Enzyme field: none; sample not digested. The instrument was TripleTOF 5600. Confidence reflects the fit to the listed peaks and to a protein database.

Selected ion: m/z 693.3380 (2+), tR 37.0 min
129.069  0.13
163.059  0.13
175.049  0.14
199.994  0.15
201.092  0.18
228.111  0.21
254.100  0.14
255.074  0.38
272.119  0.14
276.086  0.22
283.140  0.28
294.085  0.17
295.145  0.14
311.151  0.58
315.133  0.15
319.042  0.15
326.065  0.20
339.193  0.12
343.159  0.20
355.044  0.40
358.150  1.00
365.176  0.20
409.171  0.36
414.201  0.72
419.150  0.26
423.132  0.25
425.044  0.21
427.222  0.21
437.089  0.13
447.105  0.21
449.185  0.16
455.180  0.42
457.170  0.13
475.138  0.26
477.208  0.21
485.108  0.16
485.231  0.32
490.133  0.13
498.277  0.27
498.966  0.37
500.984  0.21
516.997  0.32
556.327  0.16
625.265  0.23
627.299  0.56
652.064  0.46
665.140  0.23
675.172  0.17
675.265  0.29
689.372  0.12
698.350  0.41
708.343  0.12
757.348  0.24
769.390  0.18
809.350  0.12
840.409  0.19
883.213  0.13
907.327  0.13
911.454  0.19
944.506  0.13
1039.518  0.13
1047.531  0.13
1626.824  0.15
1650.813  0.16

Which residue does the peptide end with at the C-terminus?
G, glycine.

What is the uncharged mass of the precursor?
The calculation (m/z − 1.00728) × 2 returns 1384.661 Da.

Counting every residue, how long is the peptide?
Its length is 18 residues.

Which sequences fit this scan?
(+42.01)-GTAAAAAAAAAAAAAGEG (99%)

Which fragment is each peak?
272.119 is b(3); 315.133 is y(4)-H2O; 343.159 is b(4); 414.201 is b(5); 485.231 is b(6); 627.299 is b(8); 698.350 is b(9); 769.390 is b(10); 840.409 is b(11); 911.454 is b(12)